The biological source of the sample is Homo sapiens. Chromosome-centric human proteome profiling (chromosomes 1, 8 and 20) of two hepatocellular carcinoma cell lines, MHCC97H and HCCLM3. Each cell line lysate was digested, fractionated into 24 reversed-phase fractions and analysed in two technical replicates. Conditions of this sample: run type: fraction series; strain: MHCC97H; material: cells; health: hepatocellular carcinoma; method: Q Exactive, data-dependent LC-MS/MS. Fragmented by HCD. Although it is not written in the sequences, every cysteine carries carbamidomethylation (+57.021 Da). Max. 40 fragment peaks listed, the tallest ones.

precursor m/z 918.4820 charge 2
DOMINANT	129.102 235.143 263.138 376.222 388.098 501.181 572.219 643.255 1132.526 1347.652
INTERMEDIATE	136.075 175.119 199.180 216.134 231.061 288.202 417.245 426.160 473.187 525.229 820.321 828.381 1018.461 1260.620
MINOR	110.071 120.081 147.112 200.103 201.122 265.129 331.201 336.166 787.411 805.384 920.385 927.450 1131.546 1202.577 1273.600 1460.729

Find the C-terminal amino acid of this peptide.
Arginine, symbol R.

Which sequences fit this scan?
{"YVLISKPTEWSDELR": 0.99}

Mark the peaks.
1132.526 y9, 263.138 b2, 376.222 b3, 1347.652 y11, 235.143 a2, 216.134 SK internal, 136.075 Y immonium, 175.119 y1, 288.202 y2, 1260.620 y10, 417.245 y3, 1460.729 y12, 805.384 y6, 787.411 y13²⁺, 201.122 IS internal